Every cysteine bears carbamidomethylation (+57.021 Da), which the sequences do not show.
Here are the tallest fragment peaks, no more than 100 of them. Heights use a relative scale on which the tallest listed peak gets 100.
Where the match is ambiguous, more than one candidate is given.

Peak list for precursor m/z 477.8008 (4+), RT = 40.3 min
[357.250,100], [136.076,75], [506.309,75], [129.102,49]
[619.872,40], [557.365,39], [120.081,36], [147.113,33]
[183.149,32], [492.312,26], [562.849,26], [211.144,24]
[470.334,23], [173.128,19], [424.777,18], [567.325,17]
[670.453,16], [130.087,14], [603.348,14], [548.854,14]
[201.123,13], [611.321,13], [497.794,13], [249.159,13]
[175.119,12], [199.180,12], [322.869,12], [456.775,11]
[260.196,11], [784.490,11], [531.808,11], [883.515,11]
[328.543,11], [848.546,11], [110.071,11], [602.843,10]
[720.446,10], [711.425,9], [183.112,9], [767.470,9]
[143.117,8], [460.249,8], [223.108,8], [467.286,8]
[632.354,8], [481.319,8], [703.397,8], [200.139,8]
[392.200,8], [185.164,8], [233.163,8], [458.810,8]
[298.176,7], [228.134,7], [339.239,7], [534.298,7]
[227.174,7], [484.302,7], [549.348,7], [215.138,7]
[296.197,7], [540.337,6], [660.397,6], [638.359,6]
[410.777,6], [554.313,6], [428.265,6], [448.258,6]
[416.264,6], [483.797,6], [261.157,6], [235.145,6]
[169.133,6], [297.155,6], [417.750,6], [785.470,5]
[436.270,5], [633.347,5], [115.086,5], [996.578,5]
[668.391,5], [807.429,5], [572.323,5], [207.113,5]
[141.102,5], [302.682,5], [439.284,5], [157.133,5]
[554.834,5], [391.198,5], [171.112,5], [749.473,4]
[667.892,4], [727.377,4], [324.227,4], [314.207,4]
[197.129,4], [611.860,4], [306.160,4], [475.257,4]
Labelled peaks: 147.11 (y1), 260.20 (y2), 357.25 (y3), 470.33 (y4), 557.37 (y5), 670.45 (y6), 784.49 (y7), 749.47 (b7), 848.55 (b8), 424.78 (b8++), 506.31 (b9++), 562.85 (b10++), 619.87 (b11++), 129.10 (y1-H2O), 130.09 (y1-NH3), 339.24 (y3-H2O), 540.34 (y5-NH3), 767.47 (y7-NH3), 416.26 (b8-NH3++), 497.79 (b9-NH3++), 143.12 (internal-AV-CO), 171.11 (internal-AV), 173.13 (internal-LS-CO), 183.11 (internal-LS-H2O), 183.15 (internal-LP-CO), 200.14 (internal-KA), 201.12 (internal-LS), 211.14 (internal-LP), 228.13 (internal-LN), 296.20 (internal-LSL-H2O), 298.18 (internal-SLP), 314.21 (internal-LSL), 324.23 (internal-LPL), 391.20 (internal-YLN), 136.08 (Y immonium)
Call: KPRPKAAVYLNLSLPLK
Certainty: confident
PTMs: none | Calculated mass: 1907.1720 Da | Matched intensity: 58%

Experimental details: Experimental condition: run type: standard. Acquired with HCD fragmentation. These are synthetic peptides, not a digest.